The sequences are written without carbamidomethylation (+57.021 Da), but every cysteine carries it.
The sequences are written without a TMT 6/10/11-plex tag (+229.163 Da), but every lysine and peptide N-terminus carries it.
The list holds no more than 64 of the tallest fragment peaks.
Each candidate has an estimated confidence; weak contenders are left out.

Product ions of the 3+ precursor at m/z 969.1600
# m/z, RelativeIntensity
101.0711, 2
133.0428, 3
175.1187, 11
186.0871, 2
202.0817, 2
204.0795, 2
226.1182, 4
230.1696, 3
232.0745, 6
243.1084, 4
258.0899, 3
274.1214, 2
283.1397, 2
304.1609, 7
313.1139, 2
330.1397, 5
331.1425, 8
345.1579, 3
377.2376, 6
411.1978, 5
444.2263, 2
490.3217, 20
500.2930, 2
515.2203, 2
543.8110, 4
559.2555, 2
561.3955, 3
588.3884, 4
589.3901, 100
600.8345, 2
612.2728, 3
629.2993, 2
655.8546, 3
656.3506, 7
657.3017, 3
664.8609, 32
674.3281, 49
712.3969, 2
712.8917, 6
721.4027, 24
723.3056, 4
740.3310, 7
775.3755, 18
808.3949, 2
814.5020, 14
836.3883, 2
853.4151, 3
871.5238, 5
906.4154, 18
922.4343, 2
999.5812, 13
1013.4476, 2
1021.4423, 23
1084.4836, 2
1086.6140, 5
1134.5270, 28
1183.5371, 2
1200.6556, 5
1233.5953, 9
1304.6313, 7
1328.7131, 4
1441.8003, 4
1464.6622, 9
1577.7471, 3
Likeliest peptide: FIVPQGQSNQLCAVLDMTPCIER
Match probability: 0.99
Other possibilities: nothing close
PTMs: only the fixed ones | Calculated monoisotopic mass: 2904.4499 Da | Precursor error: +2.8 ppm | Explained intensity: 78% | Cleavages seen: 19 of 22 | Protein match: DUF493 domain-containing protein (DQK91_13980, A0A6P1ZH77) | Species: Oceanidesulfovibrio marinus | Residues whose order the peaks leave open: P4-Q5, P19-I21
What each peak is:
175.1187: y1
304.1609: y2
674.3281: y5
775.3755: y6
906.4154: y7
1021.4423: y8
1134.5270: y9
1233.5953: y10
1304.6313: y11
1464.6622: y12
1577.7471: y13
377.2376: b1
490.3217: b2
589.3901: b3
814.5020: b5
871.5238: b6
999.5812: b7
1086.6140: b8
1200.6556: b9
1328.7131: b10
1441.8003: b11
657.3017: y5-NH3
561.3955: a3
186.0871: int. QG
202.0817: int. SN
204.0795: int. CA-CO
226.1182: int. PQ
232.0745: int. CA
243.1084: int. NQ
258.0899: int. PC
274.1214: int. LC
283.1397: int. PQG
330.1397: int. QSN
331.1425: int. CAV
345.1579: int. LCA
411.1978: int. PQGQ
444.2263: int. LCAV
612.2728: int. PQGQSN
101.0711: imm Q
133.0428: imm C(cam)
230.1696: cleaved tag

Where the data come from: Sample origin: Oceanidesulfovibrio marinus. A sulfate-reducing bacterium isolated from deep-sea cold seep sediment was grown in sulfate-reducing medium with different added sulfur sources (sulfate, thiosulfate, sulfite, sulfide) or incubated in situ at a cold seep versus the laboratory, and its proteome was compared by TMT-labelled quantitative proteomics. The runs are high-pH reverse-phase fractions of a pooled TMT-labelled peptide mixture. Conditions of this sample: run type: fraction series; strain: CS1; material: cells. Cleavage enzyme: trypsin. Acquisition details: instrument Q Exactive Plus, fragmentation HCD.